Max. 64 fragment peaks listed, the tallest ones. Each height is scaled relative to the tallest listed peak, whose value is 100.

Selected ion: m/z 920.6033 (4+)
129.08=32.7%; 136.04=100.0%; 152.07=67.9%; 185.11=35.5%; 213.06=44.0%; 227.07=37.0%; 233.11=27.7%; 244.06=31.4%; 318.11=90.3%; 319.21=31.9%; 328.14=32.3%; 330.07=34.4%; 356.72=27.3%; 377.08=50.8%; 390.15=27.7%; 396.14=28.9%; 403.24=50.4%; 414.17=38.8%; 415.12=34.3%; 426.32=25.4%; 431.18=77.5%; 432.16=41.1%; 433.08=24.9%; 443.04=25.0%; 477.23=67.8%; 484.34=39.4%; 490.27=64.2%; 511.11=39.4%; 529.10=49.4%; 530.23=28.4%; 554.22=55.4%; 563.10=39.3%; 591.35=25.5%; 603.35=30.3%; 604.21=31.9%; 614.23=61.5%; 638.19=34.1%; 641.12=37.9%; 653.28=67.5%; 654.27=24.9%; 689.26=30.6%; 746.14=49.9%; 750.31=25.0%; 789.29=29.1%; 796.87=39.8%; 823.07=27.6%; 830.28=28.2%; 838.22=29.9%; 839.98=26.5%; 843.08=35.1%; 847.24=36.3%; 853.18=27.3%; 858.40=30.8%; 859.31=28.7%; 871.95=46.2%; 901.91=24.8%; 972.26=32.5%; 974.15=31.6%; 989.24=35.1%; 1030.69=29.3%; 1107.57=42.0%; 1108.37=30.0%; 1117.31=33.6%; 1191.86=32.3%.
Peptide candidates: not identified

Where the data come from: Organism(s): Mus musculus. Sample conditions: material: endothelial cells; extract: phosphopeptide enrichment, TiO2. Instrument | Orbitrap Fusion Lumos. Fragments were measured at unit resolution, so match them within 0.5 m/z.